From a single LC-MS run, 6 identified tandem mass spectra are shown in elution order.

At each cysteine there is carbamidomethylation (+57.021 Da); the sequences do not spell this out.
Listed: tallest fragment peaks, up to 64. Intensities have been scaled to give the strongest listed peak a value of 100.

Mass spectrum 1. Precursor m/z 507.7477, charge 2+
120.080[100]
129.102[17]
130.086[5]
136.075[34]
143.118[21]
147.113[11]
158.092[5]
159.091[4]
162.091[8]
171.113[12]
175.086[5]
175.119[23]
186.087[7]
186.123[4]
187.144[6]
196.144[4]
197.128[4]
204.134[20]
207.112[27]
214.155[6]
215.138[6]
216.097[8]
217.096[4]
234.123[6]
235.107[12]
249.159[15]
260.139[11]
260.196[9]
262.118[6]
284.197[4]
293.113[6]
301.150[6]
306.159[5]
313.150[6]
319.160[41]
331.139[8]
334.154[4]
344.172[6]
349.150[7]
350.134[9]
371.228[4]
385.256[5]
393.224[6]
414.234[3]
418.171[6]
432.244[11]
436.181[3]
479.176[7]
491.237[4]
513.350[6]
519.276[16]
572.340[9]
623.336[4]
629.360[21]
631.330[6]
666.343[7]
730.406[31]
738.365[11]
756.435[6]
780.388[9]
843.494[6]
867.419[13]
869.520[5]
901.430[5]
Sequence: FSNFSIN(deam)GK [99%]
Explained intensity: 49%
Bond coverage: 8 of 8
Species: Homo sapiens
Observed mass: 1013.481 Da
Stretches of unproven order: none
Ion assignments: 120.080 immonium F | 129.102 y1-H2O | 130.086 y1-NH3 | 147.113 y1 | 186.123 y2-H2O | 204.134 y2 | 207.112 a2 | 217.096 b2-H2O | 234.123 int(NF-CO) | 235.107 b2 | 260.139 y5++ | 262.118 int(NF) | 301.150 y3-H2O | 319.160 y3 | 331.139 b3-H2O | 349.150 b3 | 414.234 y4-H2O | 432.244 y4 | 436.181 int(SNFS) | 519.276 y5 | 666.343 y6 | 780.388 y7 | 867.419 y8

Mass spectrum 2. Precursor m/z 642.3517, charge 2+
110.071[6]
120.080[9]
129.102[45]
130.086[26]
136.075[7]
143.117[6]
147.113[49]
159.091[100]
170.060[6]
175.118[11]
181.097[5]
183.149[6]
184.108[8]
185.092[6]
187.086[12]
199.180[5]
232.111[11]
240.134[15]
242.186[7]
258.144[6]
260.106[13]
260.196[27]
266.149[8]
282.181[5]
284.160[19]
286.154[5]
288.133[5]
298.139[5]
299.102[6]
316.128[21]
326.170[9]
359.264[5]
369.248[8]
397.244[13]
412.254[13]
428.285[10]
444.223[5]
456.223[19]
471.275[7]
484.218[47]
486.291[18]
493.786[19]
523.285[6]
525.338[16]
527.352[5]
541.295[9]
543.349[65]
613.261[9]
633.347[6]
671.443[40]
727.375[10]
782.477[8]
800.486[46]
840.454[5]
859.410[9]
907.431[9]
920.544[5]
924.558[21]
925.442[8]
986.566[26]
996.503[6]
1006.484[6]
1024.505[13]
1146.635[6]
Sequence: (pyro)-QSVWEKPSVLK [99%]
Explained intensity: 75%
Bond coverage: 7 of 10
Species: Homo sapiens
Observed mass: 1282.689 Da
Stretches of unproven order: Q1-V3, P7-S8
Ion assignments: 129.102 y1-H2O | 130.086 y1-NH3 | 147.113 y1 | 159.091 immonium W | 185.092 int(PS) | 240.134 int(EK-H2O) | 242.186 y2-H2O | 258.144 int(EK) | 260.196 y2 | 266.149 int(PSV-H2O) | 284.160 int(PSV) | 286.154 int(VW) | 288.133 int(WE-CO) | 298.139 b3 | 316.128 int(WE) | 359.264 y3 | 397.244 int(PSVL) | 412.254 int(KPSV) | 428.285 y4-H2O | 444.223 int(WEK) | 456.223 a4 | 484.218 b4 | 493.786 y8++ | 525.338 y5-H2O | 543.349 y5 | 613.261 b5 | 633.347 precursor-H2O++ | 671.443 y6 | 782.477 y7-H2O | 800.486 y7 | 907.431 b8-H2O | 925.442 b8 | 986.566 y8 | 1024.505 b9

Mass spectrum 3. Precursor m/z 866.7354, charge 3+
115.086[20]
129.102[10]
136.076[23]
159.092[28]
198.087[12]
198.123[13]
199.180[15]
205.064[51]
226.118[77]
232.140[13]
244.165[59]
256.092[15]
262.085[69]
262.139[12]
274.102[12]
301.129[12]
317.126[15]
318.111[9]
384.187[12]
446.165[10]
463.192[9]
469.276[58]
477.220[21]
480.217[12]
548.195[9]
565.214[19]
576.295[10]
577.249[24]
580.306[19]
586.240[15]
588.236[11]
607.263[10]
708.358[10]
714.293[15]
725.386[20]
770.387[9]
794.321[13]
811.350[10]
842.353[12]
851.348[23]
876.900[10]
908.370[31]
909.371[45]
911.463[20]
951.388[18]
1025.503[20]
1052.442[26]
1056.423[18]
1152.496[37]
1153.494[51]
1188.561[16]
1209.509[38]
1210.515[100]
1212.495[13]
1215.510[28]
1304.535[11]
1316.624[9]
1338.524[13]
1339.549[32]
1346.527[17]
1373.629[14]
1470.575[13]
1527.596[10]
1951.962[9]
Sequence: ASPQPMGGGWQQGGAYNWQQPQPK [90%]
Explained intensity: 28%
Bond coverage: 10 of 23
Species: Homo sapiens
Observed mass: 2597.184 Da
Stretches of unproven order: A1-Q4, P5-Q12, P21-Q22, P23-K24
Ion assignments: 129.102 y1-H2O | 136.076 immonium Y | 159.092 immonium W | 244.165 y2 | 301.129 int(GGW) | 384.187 b4 | 469.276 y4 | 580.306 y5-NH3 | 586.240 int(PMGGGW) | 708.358 y6-NH3 | 725.386 y6 | 911.463 y7 | 951.388 b10-H2O | 1025.503 y8 | 1188.561 y9 | 1316.624 y11 | 1339.549 b14 | 1373.629 y12

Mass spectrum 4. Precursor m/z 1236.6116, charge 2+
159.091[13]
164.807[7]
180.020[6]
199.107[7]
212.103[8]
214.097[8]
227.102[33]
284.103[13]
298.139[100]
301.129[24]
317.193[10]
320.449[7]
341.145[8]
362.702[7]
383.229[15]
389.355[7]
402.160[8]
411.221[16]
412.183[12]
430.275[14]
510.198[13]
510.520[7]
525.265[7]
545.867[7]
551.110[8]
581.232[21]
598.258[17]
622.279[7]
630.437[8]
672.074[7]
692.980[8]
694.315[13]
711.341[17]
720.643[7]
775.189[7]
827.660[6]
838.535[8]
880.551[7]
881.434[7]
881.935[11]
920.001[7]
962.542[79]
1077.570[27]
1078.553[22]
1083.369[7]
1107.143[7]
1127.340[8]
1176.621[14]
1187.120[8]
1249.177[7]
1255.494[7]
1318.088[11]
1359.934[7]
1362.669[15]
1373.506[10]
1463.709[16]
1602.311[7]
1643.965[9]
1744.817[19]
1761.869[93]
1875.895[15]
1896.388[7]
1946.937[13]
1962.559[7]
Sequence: WNPEALPSNTGEVN(deam)FQSGIIAAR [90%]
Explained intensity: 64%
Bond coverage: 8 of 22
Species: Homo sapiens
Observed mass: 2471.209 Da
Stretches of unproven order: W1-N2, P3-A5, P7-E12, F15-I19, A21-R23
Ion assignments: 159.091 immonium W | 199.107 int(PE-CO) | 212.103 int(NP) | 227.102 int(PE) | 284.103 b2-NH3 | 298.139 int(PEA) | 301.129 b2 | 317.193 y3 | 341.145 int(NPE) | 402.160 int(NTGE) | 411.221 int(PEAL) | 412.183 int(NPEA) | 430.275 y4 | 510.198 b4-NH3 | 581.232 b5-NH3 | 598.258 b5 | 694.315 b6-NH3 | 711.341 b6 | 881.434 y17++ | 881.935 y17++ M+1 | 962.542 y9 | 1077.570 y10 | 1176.621 y11 | 1744.817 y17-NH3 | 1761.869 y17

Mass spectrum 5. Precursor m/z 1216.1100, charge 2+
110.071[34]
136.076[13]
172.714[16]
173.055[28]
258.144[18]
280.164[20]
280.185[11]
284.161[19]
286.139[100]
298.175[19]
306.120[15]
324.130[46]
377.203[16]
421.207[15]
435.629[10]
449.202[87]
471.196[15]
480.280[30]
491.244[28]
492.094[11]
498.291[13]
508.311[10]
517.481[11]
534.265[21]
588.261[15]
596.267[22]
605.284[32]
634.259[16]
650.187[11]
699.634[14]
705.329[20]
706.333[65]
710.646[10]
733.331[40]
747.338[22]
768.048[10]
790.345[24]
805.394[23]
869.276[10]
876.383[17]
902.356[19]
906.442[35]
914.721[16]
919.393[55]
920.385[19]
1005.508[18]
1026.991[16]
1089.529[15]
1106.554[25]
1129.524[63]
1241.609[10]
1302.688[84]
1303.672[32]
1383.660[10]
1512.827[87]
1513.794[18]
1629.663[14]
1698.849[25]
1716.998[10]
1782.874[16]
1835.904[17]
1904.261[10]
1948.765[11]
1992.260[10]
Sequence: (carb)-EIYFHGEPIPVTVTVTNNTEK [99%]
Explained intensity: 69%
Bond coverage: 16 of 20
Species: Homo sapiens
Observed mass: 2430.205 Da
Stretches of unproven order: P8-I9, P10-V11, T19-K21
Ion assignments: 110.071 immonium H | 136.076 immonium Y | 173.055 b1 | 258.144 a2 | 280.164 int(PVT-H2O) | 286.139 b2 | 298.175 int(PVT) | 306.120 int(HGE-H2O) | 324.130 int(HGE) | 377.203 y3 | 421.207 a3 | 449.202 b3 | 471.196 int(FHGE) | 491.244 y4 | 498.291 int(PVTVT) | 508.311 int(PIPVT) | 588.261 y5-NH3 | 596.267 b4 | 605.284 y5 | 705.329 a5 | 706.333 y6 | 733.331 b5 | 790.345 b6 | 805.394 y7 | 906.442 y8 | 919.393 b7 | 1005.508 y9 | 1089.529 y10-NH3 | 1106.554 y10 | 1129.524 b9 | 1302.688 y12 | 1512.827 y14

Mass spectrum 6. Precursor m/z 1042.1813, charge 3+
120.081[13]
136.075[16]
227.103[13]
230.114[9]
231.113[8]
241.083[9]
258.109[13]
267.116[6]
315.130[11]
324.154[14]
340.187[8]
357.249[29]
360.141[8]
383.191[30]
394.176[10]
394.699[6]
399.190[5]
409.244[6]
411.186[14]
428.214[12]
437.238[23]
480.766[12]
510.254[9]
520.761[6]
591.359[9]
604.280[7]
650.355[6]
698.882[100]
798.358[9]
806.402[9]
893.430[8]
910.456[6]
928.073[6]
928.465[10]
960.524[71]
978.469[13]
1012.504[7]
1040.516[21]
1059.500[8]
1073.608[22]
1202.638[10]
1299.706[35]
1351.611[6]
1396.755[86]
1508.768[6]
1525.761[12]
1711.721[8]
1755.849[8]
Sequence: QEGIVSNSIMYFTEEPPELPANSPHPLK [90%]
Explained intensity: 75%
Bond coverage: 10 of 27
Species: Homo sapiens
Observed mass: 3123.522 Da
Stretches of unproven order: Q1-E2, V5-I9, M10-E15, P17-E18, P20-S23, P24-H25, P26-K28
Ion assignments: 120.081 immonium F | 136.075 immonium Y | 227.103 int(EP) | 230.114 a2 | 241.083 b2-NH3 | 258.109 b2 | 315.130 b3 | 324.154 int(EPP) | 340.187 int(PEL) | 357.249 y3 | 360.141 int(TEE) | 411.186 b4-NH3 | 428.214 b4 | 437.238 int(PPEL) | 480.766 y9++ | 510.254 b5-NH3 | 591.359 y5 | 604.280 int(PANSPH) | 650.355 y12++ | 698.882 y13++ | 798.358 b8-NH3 | 910.456 b9-H2O | 928.465 b9 | 960.524 y9 | 1073.608 y10 | 1299.706 y12 | 1396.755 y13 | 1508.768 y14-NH3

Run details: The sample was sourced from Homo sapiens. Conditions of this sample: clinical group: histologically normal; time: adult; material: retina; extract: basic reversed-phase peptide fractionation; method: basic reversed-phase fractionation, LTQ Orbitrap Elite; fraction: 14. The digest was prepared with trypsin. For these spectra the fragmentation method was HCD.